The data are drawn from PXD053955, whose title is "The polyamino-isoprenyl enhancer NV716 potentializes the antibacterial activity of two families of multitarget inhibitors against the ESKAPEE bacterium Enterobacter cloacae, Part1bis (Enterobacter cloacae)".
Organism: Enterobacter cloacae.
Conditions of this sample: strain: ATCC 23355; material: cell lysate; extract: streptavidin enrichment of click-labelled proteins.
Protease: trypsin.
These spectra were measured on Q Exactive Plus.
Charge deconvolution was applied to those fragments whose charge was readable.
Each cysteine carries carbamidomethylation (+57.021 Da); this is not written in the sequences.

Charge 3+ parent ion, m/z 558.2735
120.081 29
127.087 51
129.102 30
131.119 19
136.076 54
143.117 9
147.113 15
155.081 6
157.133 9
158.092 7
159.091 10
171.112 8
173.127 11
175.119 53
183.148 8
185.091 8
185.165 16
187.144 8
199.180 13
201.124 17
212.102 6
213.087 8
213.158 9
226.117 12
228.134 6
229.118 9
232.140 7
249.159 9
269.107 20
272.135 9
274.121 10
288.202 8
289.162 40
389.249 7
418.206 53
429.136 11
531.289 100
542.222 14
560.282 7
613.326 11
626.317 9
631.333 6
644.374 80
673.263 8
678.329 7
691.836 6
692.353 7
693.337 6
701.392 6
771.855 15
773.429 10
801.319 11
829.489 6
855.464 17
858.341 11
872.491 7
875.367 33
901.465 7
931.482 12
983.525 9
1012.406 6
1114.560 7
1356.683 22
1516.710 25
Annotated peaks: y1-NH3 at 158.092, y1 at 175.119, internal MH at 269.107, y2-NH3 at 272.135, b2 at 274.121, y2 at 289.162, y3 at 418.206, internal CMH at 429.136, y4 at 531.289, b4 at 542.222, y10-NH3(2+) at 626.317, y5 at 644.374, b5 at 673.263, y11-NH3(2+) at 691.836, y12-NH3(2+) at 771.855, b6 at 801.319, y7-NH3 at 855.464, b7 at 858.341, y7 at 872.491, y8-NH3 at 983.525, y9-NH3 at 1114.560
Ranked matches:
1. LCMHMQGK(+43.01)LLENR (0.90)
PTMs: carbamylation on K8
Theoretical neutral mass: 1671.8007 Da
Bond coverage: 10 of 12
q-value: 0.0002
Observed mass: 1671.799 Da